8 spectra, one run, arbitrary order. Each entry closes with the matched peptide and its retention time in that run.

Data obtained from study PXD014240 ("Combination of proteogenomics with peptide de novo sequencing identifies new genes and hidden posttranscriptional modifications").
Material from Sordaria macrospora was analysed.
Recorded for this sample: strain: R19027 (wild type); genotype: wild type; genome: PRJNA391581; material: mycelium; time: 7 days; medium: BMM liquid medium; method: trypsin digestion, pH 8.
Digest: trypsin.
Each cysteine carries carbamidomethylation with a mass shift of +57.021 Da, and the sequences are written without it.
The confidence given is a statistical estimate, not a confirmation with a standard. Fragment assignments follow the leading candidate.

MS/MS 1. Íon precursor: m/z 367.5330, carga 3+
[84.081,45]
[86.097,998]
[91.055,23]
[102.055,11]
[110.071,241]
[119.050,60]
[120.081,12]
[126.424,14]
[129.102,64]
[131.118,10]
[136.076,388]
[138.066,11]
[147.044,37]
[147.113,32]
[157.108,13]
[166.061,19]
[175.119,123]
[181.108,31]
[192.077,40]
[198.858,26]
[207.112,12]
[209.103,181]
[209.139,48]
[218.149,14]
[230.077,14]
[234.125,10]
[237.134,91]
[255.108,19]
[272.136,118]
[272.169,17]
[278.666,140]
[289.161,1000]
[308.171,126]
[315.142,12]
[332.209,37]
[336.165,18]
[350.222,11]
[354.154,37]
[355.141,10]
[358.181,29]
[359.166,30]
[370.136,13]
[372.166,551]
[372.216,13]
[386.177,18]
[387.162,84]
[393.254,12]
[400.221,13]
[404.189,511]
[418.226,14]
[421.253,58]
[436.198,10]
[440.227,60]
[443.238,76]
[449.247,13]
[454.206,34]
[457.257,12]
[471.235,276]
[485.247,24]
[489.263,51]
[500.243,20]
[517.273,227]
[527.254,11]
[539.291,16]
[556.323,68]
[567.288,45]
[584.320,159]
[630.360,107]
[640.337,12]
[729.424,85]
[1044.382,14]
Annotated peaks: 175.119: y1, 289.161: y2, 404.189: y3, 517.273: y4, 630.360: y5, 729.424: y6, 372.166: b3, 471.235: b4, 584.320: b5, 157.108: y1-H2O, 272.136: y2-NH3, 386.177: y3-H2O, 387.162: y3-NH3, 500.243: y4-NH3, 354.154: b3-H2O, 207.112: a2, 443.238: a4, 556.323: a5, 181.108: internal-AH-CO, 209.103: internal-AH, 209.139: internal-HV-CO, 230.077: internal-N[+0.9840]N, 237.134: internal-HV, 308.171: internal-AHV, 421.253: internal-AHVL, 86.097: immonium L/I, 110.071: immonium H, 136.076: immonium Y
Ranked matches: {"YAHVLLN[+0.9840]NR": "99%"}
Recorded at 21.0 min

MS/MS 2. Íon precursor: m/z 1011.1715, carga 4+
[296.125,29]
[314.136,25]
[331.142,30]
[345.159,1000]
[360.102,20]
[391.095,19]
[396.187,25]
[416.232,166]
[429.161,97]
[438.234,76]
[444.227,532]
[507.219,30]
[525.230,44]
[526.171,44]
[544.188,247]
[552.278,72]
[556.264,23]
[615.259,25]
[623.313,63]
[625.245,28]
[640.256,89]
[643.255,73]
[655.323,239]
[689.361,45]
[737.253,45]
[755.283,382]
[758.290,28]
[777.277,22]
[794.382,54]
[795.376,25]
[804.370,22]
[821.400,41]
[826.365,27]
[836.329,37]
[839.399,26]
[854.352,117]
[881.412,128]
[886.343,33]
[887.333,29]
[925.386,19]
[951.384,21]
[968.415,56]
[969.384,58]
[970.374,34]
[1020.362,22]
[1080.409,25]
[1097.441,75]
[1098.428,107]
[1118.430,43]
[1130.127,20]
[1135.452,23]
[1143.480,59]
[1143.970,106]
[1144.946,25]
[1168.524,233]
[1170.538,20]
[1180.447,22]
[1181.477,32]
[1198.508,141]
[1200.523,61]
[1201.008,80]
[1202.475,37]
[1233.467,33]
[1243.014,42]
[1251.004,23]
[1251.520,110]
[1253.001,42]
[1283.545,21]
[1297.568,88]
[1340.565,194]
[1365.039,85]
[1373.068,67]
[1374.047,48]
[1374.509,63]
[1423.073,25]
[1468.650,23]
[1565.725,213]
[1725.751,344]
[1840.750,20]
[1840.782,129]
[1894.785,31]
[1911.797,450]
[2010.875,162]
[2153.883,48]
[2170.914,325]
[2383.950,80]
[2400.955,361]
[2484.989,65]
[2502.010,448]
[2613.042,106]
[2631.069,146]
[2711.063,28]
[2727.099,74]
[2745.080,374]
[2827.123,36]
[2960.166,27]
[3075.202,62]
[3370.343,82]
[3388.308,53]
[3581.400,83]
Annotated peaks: 438.234: y3, 552.278: y4, 623.313: y5, 794.382: y7, 881.412: y8, 556.264: y10++, 1168.524: y11, 1283.545: y12, 1340.565: y13, 1468.650: y14, 1565.725: y15, 1725.751: y16, 1840.782: y17, 1911.797: y18, 2010.875: y19, 2170.914: y20, 1143.480: y21++, 2400.955: y22, 1201.008: y22++, 2502.010: y23, 1251.520: y23++, 2631.069: y24, 2745.080: y25, 1373.068: y25++, 1097.441: y30+++, 345.159: b3, 444.227: b4, 655.323: b6, 839.399: b8, 1198.508: b11, 1297.568: b12, 1894.785: y18-NH3, 2153.883: y20-NH3, 2383.950: y22-NH3, 2484.989: y23-NH3, 1243.014: y23-NH3++, 2613.042: y24-H2O, 2727.099: y25-H2O, 2827.123: y26-NH3, 3370.343: y31-NH3, 3581.400: y33-NH3, 1840.750: y34-NH3++, 821.400: b8-H2O, 1181.477: b11-NH3, 416.232: a4, 296.125: internal-PSE-H2O, 314.136: internal-PSE, 331.142: internal-CVA, 360.102: internal-EDD, 391.095: internal-N[+0.9840]DC, 396.187: internal-PNPS, 429.161: internal-PSED, 525.230: internal-PNPSE, 544.188: internal-PSEDD, 640.256: internal-PNPSED, 643.255: internal-PSEDDV
Ranked matches: {"CIAVPNPSEDDVNETN[+0.9840]DCVADCPKGDGTESGNANYQK": "85%", "CIAVPNPSEDDVN[+0.9840]ETNDCVADCPKGDGTESGNANYQK": "5%"}
Recorded at 43.9 min

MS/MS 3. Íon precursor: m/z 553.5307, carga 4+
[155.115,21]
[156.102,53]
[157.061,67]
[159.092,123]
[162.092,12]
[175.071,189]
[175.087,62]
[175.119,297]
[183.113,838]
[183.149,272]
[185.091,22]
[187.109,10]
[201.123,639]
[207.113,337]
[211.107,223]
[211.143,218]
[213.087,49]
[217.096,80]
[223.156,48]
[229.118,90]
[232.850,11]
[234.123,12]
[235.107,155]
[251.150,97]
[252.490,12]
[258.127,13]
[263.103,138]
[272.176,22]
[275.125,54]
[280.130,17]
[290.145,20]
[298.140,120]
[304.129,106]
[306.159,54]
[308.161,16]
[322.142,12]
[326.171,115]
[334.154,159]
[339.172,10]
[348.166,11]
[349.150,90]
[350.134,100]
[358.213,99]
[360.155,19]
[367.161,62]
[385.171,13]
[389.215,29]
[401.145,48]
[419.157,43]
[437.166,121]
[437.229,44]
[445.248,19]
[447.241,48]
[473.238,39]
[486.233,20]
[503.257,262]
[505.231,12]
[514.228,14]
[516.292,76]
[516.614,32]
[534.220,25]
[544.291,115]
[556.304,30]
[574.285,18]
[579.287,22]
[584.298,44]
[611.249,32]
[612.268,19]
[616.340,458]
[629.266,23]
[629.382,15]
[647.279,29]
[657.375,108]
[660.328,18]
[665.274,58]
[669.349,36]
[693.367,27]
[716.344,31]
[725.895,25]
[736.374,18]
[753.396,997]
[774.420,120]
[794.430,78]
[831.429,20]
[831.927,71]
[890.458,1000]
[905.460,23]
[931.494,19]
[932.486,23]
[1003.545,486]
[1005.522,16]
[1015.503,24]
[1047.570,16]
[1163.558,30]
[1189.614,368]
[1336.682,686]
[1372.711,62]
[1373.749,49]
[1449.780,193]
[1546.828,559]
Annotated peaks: 175.119: y1, 290.145: y2, 389.215: y3, 503.257: y4, 616.340: y5, 753.396: y6, 890.458: y7, 1003.545: y8, 1189.614: y9, 1336.682: y10, 1449.780: y11, 1546.828: y12, 831.429: y13++, 229.118: b2, 665.274: b6, 486.233: y4-NH3, 736.374: y6-NH3, 660.328: y10-NH3++, 211.107: b2-H2O, 298.140: b3-H2O, 385.171: b4-H2O, 201.123: a2, 157.061: internal-SS-H2O, 175.071: internal-SS, 183.149: internal-PL-CO, 185.091: internal-DP-CO, 187.109: internal-VS, 207.113: internal-SF-CO, 211.143: internal-PL, 213.087: internal-DP, 217.096: internal-SF-H2O, 223.156: internal-LH-CO, 235.107: internal-SF, 251.150: internal-LH, 263.103: internal-FD, 275.125: internal-HH, 304.129: internal-SSF-H2O, 306.159: internal-FW-CO, 322.142: internal-SSF, 326.171: internal-DPL, 334.154: internal-FW, 350.134: internal-SFD, 358.213: internal-PLF, 360.155: internal-FDP, 437.166: internal-SSFD, 437.229: internal-WLH, 447.241: internal-LFW, 473.238: internal-FDPL, 544.291: internal-PLFW, 574.285: internal-WLHH, 584.298: internal-FWLH, 657.375: internal-PLFWL, 794.430: internal-PLFWLH, 159.092: immonium W
Ranked matches: {"EVSSFDPLFWLHHINVDR": "99%"}
Recorded at 86.4 min

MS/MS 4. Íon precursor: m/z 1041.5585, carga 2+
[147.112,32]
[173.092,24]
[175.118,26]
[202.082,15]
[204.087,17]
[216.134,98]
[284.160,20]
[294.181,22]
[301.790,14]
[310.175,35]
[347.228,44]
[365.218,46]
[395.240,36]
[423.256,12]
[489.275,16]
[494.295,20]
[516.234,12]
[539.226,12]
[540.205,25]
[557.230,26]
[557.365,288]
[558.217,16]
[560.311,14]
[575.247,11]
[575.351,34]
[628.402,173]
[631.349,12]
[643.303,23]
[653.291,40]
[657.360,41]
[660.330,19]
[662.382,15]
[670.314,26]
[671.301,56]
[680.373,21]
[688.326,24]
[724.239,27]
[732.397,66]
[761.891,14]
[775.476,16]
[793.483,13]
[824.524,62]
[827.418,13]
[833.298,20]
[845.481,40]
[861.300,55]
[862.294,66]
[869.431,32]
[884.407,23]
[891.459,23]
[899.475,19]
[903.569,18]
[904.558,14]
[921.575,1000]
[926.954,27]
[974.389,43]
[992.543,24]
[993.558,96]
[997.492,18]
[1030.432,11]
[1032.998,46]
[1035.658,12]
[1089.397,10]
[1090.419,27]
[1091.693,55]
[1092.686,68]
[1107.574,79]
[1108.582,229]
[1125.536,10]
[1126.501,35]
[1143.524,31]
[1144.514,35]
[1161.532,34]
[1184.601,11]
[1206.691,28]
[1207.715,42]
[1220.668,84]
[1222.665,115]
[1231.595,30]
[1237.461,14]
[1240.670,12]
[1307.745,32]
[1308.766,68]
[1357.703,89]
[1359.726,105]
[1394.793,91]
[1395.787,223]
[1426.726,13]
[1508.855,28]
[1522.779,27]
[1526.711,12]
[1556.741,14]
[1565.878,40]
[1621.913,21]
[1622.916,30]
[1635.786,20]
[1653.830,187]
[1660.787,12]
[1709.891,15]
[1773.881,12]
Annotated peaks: 147.112: y1, 347.228: y3, 557.365: y5, 628.402: y6, 824.524: y8, 921.575: y9, 1307.745: y13, 1394.793: y14, 1621.913: y17, 173.092: b2, 688.326: b8, 1161.532: b13, 903.569: y9-H2O, 557.230: b7-H2O, 558.217: b7-NH3, 670.314: b8-H2O, 671.301: b8-NH3, 1030.432: b12-H2O, 1143.524: b13-H2O, 1144.514: b13-NH3, 660.330: a8, 202.082: internal-SN, 294.181: internal-PPV, 365.218: internal-GLPP, 575.351: internal-PPVAPI, 1622.916: y17 iso1
Ranked matches: {"TASNSGGISTDGLPPVAPISLK": "99%"}
Recorded at 70.6 min

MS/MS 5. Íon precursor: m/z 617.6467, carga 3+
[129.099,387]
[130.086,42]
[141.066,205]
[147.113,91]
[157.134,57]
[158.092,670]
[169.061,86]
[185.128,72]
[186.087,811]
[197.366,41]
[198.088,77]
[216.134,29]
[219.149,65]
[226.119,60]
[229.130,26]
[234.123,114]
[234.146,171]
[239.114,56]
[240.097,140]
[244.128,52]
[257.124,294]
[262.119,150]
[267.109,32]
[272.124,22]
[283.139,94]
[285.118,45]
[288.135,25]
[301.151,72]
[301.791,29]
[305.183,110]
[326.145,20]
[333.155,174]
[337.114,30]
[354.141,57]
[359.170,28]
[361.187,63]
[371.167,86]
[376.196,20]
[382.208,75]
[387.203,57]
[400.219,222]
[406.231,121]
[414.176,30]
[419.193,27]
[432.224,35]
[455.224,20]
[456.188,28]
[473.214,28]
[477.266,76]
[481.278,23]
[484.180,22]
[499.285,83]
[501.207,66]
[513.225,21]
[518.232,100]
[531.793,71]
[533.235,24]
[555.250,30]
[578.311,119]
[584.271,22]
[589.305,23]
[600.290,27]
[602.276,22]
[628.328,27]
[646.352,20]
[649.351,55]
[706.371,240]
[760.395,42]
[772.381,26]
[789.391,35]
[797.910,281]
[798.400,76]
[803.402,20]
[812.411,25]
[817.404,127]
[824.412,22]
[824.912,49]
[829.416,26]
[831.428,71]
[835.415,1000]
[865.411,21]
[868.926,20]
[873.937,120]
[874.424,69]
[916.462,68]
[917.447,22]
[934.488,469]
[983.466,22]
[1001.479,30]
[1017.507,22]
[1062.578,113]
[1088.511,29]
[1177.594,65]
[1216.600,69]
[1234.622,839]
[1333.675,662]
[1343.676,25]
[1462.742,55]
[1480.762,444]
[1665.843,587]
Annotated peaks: 147.113: y1, 234.146: y2, 305.183: y3, 406.231: y4, 477.266: y5, 578.311: y6, 649.351: y7, 706.371: y8, 835.415: y9, 934.488: y10, 1062.578: y11, 531.793: y11++, 1177.594: y12, 589.305: y12++, 1234.622: y13, 1480.762: y15, 797.910: y16++, 1665.843: y17, 186.087: b2, 257.124: b3, 371.167: b4, 518.232: b5, 917.447: b9, 130.086: y1-NH3, 216.134: y2-H2O, 817.404: y9-H2O, 916.462: y10-H2O, 1216.600: y13-H2O, 1462.742: y15-H2O, 789.391: y16-NH3++, 824.412: y17-H2O++, 824.912: y17-NH3++, 169.061: b2-NH3, 239.114: b3-H2O, 240.097: b3-NH3, 354.141: b4-NH3, 501.207: b5-NH3, 158.092: a2, 229.130: a3, 234.123: internal-NF-CO, 244.128: internal-DK, 262.119: internal-NF, 272.124: internal-VGD, 301.151: internal-GDK, 333.155: internal-ANF, 361.187: internal-NFV, 400.219: internal-VGDK, 419.193: internal-FVGD, 432.224: internal-ANFV
Ranked matches: {"NAANFVGDKVQ[+0.9840]GATATASK": "99%"}
Recorded at 24.5 min

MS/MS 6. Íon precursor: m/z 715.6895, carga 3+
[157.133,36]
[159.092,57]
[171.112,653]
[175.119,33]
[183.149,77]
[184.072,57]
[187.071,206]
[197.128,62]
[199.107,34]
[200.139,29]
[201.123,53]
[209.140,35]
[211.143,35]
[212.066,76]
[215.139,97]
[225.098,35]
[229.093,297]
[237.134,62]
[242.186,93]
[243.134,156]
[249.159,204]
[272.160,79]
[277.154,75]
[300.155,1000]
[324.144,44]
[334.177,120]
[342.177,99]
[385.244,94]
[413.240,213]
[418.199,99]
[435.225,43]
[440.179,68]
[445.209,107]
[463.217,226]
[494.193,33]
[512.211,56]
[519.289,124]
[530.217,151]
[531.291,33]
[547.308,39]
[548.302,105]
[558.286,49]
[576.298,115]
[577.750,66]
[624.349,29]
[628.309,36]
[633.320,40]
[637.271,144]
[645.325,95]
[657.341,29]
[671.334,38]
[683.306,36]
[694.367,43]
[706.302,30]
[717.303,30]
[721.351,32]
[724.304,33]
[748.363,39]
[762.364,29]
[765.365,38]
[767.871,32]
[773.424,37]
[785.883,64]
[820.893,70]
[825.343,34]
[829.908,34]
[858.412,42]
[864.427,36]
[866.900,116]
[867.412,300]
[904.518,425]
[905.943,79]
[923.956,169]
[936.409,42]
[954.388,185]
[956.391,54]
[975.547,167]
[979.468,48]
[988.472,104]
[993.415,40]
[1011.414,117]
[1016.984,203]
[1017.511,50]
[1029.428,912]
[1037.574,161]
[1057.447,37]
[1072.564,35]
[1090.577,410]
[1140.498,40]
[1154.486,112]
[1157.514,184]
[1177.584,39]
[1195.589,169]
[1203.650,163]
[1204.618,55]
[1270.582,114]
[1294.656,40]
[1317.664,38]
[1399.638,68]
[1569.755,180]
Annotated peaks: 530.217: y5, 1029.428: y9, 1157.514: y10, 1270.582: y11, 1399.638: y12, 1569.755: y14, 866.900: y15++, 171.112: b2, 300.155: b3, 413.240: b4, 576.298: b5, 633.320: b6, 187.071: y2-H2O, 512.211: y5-H2O, 1011.414: y9-H2O, 1140.498: y10-NH3, 748.363: y13-NH3++, 858.412: y15-NH3++, 979.468: y17-NH3++, 558.286: b5-H2O, 272.160: a3, 385.244: a4, 548.302: a5, 334.177: internal-LYG, 463.217: internal-GELY, 637.271: internal-PSEWH, 724.304: internal-PSEWHS, 159.092: immonium W
Ranked matches: {"LGELYGLELKPSEWHSTEG": "99%"}
Recorded at 64.6 min

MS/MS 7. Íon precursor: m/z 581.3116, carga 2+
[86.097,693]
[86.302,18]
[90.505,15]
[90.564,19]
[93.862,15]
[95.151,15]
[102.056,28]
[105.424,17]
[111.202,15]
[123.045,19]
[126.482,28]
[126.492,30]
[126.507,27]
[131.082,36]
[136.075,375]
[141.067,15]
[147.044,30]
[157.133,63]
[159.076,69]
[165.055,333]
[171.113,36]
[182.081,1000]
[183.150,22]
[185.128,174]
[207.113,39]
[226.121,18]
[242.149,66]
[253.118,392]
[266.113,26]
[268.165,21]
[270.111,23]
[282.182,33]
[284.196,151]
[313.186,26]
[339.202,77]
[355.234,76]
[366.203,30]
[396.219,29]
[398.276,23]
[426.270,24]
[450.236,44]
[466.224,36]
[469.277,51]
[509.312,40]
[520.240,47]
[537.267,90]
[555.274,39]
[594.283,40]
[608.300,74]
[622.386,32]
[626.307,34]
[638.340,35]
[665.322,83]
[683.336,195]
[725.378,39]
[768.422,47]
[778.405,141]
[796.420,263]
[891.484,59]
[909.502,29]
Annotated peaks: 182.081: y1, 253.118: y2, 366.203: y3, 159.076: b2, 555.274: b6, 683.336: b8, 796.420: b9, 909.502: b10, 141.067: b2-H2O, 270.111: b3-H2O, 537.267: b6-H2O, 608.300: b7-H2O, 665.322: b8-H2O, 778.405: b9-H2O, 891.484: b10-H2O, 131.082: a2, 768.422: a9, 157.133: internal-LA-CO, 171.113: internal-GI, 185.128: internal-LA, 242.149: internal-LAG, 268.165: internal-GPL, 282.182: internal-PLA, 284.196: internal-GIL, 339.202: internal-GPLA, 355.234: internal-LAGI, 86.097: immonium L/I, 102.056: immonium E, 136.075: immonium Y
Ranked matches: {"ASEGPLAGILAY": "99%"}
Recorded at 87.2 min

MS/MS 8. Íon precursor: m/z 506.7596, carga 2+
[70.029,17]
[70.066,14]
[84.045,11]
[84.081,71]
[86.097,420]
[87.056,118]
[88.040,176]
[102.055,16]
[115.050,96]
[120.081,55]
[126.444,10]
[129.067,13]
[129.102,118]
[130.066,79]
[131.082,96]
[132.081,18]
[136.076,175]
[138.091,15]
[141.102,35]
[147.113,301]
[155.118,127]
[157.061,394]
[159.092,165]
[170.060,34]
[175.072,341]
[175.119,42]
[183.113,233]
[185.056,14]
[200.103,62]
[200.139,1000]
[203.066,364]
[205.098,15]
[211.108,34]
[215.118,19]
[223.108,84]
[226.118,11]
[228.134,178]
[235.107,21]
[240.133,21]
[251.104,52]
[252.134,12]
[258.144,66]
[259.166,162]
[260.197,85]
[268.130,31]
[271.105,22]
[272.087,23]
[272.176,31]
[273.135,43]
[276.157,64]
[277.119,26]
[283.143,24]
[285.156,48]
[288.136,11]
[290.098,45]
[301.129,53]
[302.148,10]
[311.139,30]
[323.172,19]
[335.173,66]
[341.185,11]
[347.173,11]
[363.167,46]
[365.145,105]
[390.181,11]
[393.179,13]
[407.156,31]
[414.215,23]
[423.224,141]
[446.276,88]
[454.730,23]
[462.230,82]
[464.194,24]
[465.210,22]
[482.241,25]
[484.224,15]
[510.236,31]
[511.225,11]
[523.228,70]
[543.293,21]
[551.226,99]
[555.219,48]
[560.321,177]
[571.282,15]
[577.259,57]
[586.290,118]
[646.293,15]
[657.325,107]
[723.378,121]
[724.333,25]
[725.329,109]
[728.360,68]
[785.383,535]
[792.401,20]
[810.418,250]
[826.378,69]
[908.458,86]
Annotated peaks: 147.113: y1, 276.157: y2, 423.224: y3, 586.290: y4, 657.325: y5, 728.360: y6, 785.383: y7, 228.134: b2, 285.156: b3, 129.102: y1-H2O, 258.144: y2-H2O, 211.108: b2-NH3, 268.130: b3-NH3, 87.056: a1, 200.139: a2, 200.103: internal-GAA, 363.167: internal-GAAY, 84.045: immonium E-H2O, 84.081: immonium K-NH3, 86.097: immonium L/I, 102.055: immonium E, 120.081: immonium F, 136.076: immonium Y
Ranked matches: {"NLGAAYFEK": "99%"}
Recorded at 33.6 min